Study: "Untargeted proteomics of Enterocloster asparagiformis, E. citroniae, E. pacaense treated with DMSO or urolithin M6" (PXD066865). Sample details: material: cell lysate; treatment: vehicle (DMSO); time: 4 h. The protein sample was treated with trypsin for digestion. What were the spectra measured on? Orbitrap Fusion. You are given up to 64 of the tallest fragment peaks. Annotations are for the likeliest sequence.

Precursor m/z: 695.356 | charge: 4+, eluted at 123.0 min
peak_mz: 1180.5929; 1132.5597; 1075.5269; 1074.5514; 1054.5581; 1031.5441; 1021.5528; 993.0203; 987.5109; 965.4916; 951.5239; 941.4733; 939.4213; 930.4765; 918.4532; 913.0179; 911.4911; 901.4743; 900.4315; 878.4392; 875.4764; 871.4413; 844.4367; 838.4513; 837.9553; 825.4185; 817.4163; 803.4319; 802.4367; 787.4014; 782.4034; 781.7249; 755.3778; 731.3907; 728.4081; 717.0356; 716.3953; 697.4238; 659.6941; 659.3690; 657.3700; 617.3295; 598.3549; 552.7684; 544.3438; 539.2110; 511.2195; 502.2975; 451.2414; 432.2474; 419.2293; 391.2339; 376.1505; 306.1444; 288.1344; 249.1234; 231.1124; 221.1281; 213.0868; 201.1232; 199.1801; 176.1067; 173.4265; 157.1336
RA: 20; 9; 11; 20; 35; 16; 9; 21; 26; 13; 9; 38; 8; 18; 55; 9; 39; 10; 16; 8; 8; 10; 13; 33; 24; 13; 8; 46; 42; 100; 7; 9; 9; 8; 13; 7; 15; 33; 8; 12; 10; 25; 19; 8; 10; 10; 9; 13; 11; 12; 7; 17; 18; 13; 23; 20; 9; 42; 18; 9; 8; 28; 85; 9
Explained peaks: 544.34: y5; 659.37: y6; 802.44: y14(2+); 837.96: y15(2+); 911.49: y16(2+); 993.02: y17(2+); 1074.55: y18(2+); 1180.59: y20(2+); 787.40: y20(3+); 249.12: b2; 306.14: b3; 419.23: b4; 231.11: b2-18; 288.13: b3-18; 939.42: b8-18; 221.13: a2; 391.23: a4; 376.15: internal PDY; 539.21: internal PDYY; 838.45: y15(2+) M+1
Possible peptides:
- FTGLPDYYFAPDKLEAYKDGNLLK [90%]
Explained intensity: 39%; Bond coverage: 10 of 23; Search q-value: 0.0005; Observed mass: 2777.395 Da; Order taken from the database: F1-T2, P5-D6, P11-K18, G20-K24